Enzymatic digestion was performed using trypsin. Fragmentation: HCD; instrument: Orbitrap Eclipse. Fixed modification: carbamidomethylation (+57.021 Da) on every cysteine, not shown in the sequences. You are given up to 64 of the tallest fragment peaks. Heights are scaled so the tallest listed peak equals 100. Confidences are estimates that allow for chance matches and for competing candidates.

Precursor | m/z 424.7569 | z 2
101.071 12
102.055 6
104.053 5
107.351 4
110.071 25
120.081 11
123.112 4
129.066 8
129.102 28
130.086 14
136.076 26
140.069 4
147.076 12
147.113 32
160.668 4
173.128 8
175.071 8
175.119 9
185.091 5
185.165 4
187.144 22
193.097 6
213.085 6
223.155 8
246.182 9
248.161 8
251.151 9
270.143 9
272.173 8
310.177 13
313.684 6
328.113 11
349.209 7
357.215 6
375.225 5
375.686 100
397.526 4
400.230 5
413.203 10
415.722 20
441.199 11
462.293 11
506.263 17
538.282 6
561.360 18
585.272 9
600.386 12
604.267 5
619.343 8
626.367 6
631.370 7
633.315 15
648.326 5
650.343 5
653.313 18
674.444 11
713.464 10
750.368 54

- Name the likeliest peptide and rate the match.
  * SSLVITTK [confident]

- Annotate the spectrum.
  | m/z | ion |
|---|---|
| 147.113 | y1 |
| 129.102 | y1-H2O |
| 561.360 | y5 |
| 130.086 | y1-NH3 |
| 147.076 | a2 |
| 462.293 | y4 |
| 674.444 | y6 |
| 270.143 | b3-H2O |
| 175.071 | b2 |
| 248.161 | y2 |
| 349.209 | y3 |

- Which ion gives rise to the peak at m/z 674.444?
  It is y6 at m/z 674.444: the last 6 residues (LVITTK), charge 1+.

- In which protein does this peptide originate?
  Voltage-gated potassium channel subunit beta-1 (Kcnab1, A0A9J7KCI9), residues 163 to 170 (not unique: other genes encoding it, 2).